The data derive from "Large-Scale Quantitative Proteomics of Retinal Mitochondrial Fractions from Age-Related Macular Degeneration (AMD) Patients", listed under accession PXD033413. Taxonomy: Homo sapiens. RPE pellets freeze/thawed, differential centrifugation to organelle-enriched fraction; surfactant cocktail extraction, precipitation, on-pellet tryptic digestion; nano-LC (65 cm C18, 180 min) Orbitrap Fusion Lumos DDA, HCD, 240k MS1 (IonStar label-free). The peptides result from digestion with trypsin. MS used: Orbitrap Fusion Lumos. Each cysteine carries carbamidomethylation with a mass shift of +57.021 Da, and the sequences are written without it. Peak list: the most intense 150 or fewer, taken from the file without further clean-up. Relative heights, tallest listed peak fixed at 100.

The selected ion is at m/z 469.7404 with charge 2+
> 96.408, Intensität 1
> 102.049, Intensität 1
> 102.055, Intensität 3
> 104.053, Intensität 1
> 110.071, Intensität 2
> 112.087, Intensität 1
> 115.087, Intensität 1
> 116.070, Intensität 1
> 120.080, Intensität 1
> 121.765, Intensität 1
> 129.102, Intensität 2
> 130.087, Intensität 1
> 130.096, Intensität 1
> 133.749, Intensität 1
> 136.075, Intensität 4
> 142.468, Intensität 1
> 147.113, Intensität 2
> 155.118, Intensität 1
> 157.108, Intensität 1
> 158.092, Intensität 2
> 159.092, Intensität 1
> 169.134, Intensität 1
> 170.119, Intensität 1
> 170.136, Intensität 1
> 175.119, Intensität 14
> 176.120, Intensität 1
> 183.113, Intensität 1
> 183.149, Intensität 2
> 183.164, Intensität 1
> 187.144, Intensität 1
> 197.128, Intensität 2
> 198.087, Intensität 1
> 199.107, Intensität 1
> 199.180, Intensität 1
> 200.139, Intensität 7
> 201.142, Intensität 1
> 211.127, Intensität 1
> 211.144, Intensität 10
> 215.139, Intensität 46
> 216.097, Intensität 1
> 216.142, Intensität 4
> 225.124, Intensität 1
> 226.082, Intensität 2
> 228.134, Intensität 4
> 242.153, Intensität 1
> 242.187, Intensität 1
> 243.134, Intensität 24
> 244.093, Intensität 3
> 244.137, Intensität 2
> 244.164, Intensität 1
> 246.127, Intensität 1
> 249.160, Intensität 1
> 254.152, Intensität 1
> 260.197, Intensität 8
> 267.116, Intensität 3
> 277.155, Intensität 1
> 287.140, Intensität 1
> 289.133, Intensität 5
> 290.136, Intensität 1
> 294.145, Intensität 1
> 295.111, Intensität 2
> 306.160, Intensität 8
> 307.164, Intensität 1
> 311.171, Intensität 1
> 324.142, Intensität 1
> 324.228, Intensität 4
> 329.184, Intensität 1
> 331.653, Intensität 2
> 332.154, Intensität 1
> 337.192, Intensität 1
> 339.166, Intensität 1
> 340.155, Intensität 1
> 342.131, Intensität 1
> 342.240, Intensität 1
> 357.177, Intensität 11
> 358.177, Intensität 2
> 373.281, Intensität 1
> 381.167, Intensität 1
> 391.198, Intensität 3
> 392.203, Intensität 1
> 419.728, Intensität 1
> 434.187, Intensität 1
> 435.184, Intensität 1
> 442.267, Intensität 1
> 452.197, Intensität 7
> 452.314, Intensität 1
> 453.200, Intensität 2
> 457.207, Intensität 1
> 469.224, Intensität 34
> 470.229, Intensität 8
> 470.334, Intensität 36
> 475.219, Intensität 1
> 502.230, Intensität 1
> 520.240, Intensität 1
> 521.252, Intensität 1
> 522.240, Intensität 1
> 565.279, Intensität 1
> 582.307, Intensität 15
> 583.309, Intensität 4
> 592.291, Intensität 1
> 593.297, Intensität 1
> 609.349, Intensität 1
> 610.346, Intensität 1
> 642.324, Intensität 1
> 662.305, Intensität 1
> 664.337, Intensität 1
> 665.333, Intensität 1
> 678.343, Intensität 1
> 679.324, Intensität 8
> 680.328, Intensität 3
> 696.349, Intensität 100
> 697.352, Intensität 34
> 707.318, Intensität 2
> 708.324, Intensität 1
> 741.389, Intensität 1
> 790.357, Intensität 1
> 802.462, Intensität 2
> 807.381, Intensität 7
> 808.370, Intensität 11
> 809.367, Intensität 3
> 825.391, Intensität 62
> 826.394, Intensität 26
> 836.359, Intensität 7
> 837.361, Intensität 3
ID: IENIYMR
Reliability: 0.99
Calculated mass: 937.4691 Da | Error: -3.1 ppm | Explained intensity: 73% | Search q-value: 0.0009 | Source protein: Long-chain-fatty-acid--CoA ligase 1 (ACSL1, P33121) | Location: 573-579 | Species: Homo sapiens | Residues whose order the peaks leave open: I4-Y5
Fragment ions: y5 (696.35), y6 (825.39), a2 (215.14), y5 13C (697.35), y6 13C (826.39), b2 (243.13), y4 (582.31), y1 (175.12), y6-NH3 (808.37), b3 (357.18), y5-NH3 (679.32), y2 (306.16), y3-NH3 (452.20), y6-H2O (807.38), internal NI-CO (200.14), y2-NH3 (289.13), internal NI (228.13), y4 13C (583.31), imm. Y (136.08), a2 13C (216.14), imm. E (102.06), internal NIY (391.20), y6-NH3 13C (809.37), internal EN (244.09), y5-NH3 13C (680.33), internal YM-CO (267.12), b2 13C (244.14), y3-NH3 13C (453.20), internal EN-H2O (226.08), internal YM (295.11), y1-NH3 (158.09), b3 13C (358.18), b3-H2O (339.17), y2 13C (307.16), y4-NH3 (565.28), internal IY (277.16), imm. R-NH3 (112.09), internal ENIY (520.24), internal NI-CO 13C (201.14), b2-H2O (225.12), y1 13C (176.12), internal NIYM (522.24), internal EN-CO (216.10), internal NIY 13C (392.20), y2-NH3 13C (290.14), a3 (329.18), internal IY-CO (249.16), imm. M (104.05), y1-H2O (157.11)